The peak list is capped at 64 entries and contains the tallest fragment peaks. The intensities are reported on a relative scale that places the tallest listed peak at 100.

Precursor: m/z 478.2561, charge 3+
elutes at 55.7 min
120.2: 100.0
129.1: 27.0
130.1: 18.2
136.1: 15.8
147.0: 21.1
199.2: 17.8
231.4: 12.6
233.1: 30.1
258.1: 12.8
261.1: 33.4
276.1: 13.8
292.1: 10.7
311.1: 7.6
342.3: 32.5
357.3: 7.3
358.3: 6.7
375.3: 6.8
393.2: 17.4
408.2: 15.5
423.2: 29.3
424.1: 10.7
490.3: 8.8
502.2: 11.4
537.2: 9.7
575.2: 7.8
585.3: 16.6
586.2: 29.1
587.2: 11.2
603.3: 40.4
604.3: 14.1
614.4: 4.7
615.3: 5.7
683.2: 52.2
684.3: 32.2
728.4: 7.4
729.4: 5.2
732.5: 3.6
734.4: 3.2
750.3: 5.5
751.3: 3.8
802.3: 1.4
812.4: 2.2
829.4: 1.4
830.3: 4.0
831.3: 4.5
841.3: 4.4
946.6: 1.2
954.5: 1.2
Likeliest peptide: KYTPLFPYFEK
Confidence in the match: near certain, 99%
Other contenders: n/a
Formula: C73H101N13O17
Error: +1.8 ppm
Intensity explained: 62%
Backbone bonds with an ion: 9 of 10
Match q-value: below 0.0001
Order not fixed by the main ion series: K1-Y2
Annotation: imm. F at 120.2, y1-H2O at 129.1, imm. Y at 136.1, y1 at 147.0, y2-H2O at 258.1, y2 at 276.1, b2 at 292.1, y5 2+ at 342.3, b3 at 393.2, y3 at 423.2, b4 at 490.3, b5-H2O at 585.3, y4 at 586.2, y4 M+1 at 587.2, b5 at 603.3, b5 M+1 at 604.3, y5 at 683.2, b6 at 750.3, y6-H2O at 812.4, b7-H2O at 829.4

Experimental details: The sample under study is from Xenopus laevis. Conditions of this sample: material: egg extract; extract: biotinylated H3.3 N-terminal tail peptide pull-down, streptavidin beads. Proteins were cut into peptides with trypsin. Acquisition details: instrument Orbitrap Fusion, fragmentation HCD. Low-resolution MS/MS; allow 0.5 m/z on fragment masses.